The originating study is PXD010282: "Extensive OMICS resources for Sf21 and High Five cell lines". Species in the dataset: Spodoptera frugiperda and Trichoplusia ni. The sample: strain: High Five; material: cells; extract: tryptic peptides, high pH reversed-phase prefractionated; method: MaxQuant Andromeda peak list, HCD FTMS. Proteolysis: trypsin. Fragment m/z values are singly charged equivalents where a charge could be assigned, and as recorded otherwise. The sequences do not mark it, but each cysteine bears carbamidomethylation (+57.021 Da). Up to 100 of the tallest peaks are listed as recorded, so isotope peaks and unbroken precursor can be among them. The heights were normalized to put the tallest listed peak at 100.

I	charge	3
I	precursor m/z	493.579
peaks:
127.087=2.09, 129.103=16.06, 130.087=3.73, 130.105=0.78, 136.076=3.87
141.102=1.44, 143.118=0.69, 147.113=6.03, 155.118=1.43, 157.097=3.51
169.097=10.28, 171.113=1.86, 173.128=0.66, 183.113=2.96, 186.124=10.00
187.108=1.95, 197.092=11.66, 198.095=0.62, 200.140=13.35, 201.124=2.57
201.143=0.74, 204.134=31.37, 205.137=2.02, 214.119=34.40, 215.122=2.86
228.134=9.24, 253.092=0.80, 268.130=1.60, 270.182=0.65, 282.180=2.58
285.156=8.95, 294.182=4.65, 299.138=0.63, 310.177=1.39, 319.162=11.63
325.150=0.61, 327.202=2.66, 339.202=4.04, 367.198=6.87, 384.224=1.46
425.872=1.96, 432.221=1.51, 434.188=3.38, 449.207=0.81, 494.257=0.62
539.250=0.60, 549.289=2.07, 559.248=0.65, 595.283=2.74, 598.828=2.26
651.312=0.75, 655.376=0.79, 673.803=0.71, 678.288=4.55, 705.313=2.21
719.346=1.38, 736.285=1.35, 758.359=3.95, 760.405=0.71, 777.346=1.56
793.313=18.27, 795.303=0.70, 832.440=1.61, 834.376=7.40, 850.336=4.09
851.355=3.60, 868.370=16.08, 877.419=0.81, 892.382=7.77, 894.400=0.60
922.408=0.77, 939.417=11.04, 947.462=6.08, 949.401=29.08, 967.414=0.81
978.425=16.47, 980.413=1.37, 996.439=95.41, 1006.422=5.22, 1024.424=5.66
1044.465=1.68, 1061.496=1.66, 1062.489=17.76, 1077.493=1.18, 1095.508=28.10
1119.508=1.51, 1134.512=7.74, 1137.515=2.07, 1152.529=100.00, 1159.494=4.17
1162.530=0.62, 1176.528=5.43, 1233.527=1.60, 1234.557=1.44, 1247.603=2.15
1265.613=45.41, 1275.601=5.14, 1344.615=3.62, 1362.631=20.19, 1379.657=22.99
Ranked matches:
* VNLGVGAYRDDDGK (0.99)
Modifications: none
Elemental formula: C62H99N19O23
Calculated mass: 1477.7161 Da
Intensity explained: 72%
Bonds covered: 11 of 13
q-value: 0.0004
Protein: Aspartate aminotransferase (LOC113493187, A0A7E5VEX4)
Organism: Trichoplusia ni
Precursor neutral mass: 1477.715 Da
Order not fixed by the main ion series: A7-Y8, R9-D10
Fragment assignments: 1152.529 (y11+); 996.439 (y9+); 1265.613 (y12+); 214.119 (b2+); 204.134 (y2+); 1095.508 (y10+); 1379.657 (y13+); 1362.631 (y13-NH3+); 978.425 (y9-H2O+); 129.103 (y1-H2O+); 200.140 (NL-CO internal); 197.092 (b2-NH3+); 319.162 (y3+); 939.417 (y8+); 186.124 (a2+); 228.134 (NL internal); 285.156 (NLG internal); 1134.512 (y11-H2O+); 367.198 (b4-NH3+); 147.113 (y1+); 1275.601 (b12+); 136.076 (Y immonium); 130.087 (y1-NH3+); 851.355 (y7-NH3+); 157.097 (GV internal); 434.188 (y4+); 215.122 (b2+ isotope); 327.202 (b3+); 705.313 (y6+); 1247.603 (y12-H2O+); 205.137 (y2+ isotope); 187.108 (y2-NH3+); 171.113 (LG internal); 384.224 (b4+); 310.177 (b3-NH3+); 1077.493 (y10-H2O+); 130.105 (y1-H2O+ isotope); 201.143 (NL-CO internal isotope); 143.118 (LG-CO internal); 270.182 (LGV internal); 198.095 (b2-NH3+ isotope); 539.250 (y10-H2O++)